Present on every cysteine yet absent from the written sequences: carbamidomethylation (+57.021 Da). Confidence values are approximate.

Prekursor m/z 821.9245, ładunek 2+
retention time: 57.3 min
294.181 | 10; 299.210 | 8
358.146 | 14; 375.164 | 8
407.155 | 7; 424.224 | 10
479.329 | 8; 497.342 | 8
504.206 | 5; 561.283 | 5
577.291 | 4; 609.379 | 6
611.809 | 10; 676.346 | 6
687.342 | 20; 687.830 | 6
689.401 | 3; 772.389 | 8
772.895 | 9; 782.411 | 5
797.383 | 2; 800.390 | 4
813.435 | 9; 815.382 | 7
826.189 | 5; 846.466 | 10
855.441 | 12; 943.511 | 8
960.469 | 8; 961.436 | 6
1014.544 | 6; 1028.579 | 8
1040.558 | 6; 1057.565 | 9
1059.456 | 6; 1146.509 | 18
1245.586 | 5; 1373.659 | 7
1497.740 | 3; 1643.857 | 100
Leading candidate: VGLKVDAYPNYEFK
Certainty: 99%
Elemental formula: C78H115N17O22; Theoretical neutral mass: 1641.8403 Da; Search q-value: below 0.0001; Protein match: Membrane fusion protein, multidrug efflux system (SAMN05444388_102477, A0A1M5JDU9); Position in protein: 282-295; Organism: Flavobacterium johnsoniae; Precursor neutral mass: 1641.834 Da; Order taken from the database: G2-L3, D6-Y8, Y11-E12, F13-K14
Peaks accounted for:
294.181 | 10 [y2]; 299.210 | 8 [?]
358.146 | 14 [?]; 375.164 | 8 [internal-YPN]
407.155 | 7 [internal-NYE]; 424.224 | 10 [?]
479.329 | 8 [b5-H2O]; 497.342 | 8 [b5]
504.206 | 5 [internal-PNYE]; 561.283 | 5 [?]
577.291 | 4 [?]; 609.379 | 6 [?]
611.809 | 10 [?]; 676.346 | 6 [?]
687.342 | 20 [y11 2+]; 687.830 | 6 [?]
689.401 | 3 [?]; 772.389 | 8 [y13 2+]
772.895 | 9 [y13 2+ iso1]; 782.411 | 5 [?]
797.383 | 2 [y6]; 800.390 | 4 [?]
813.435 | 9 [?]; 815.382 | 7 [?]
826.189 | 5 [?]; 846.466 | 10 [b8]
855.441 | 12 [?]; 943.511 | 8 [b9]
960.469 | 8 [?]; 961.436 | 6 [?]
1014.544 | 6 [?]; 1028.579 | 8 [?]
1040.558 | 6 [b10-NH3]; 1057.565 | 9 [b10]
1059.456 | 6 [?]; 1146.509 | 18 [y9]
1245.586 | 5 [y10]; 1373.659 | 7 [y11]
1497.740 | 3 [?]; 1643.857 | 100 [?]

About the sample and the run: The sample was sourced from Flavobacterium johnsoniae. Experimental condition: medium: CYE medium. The digest was prepared with trypsin. The peptides were measured on timsTOF Pro.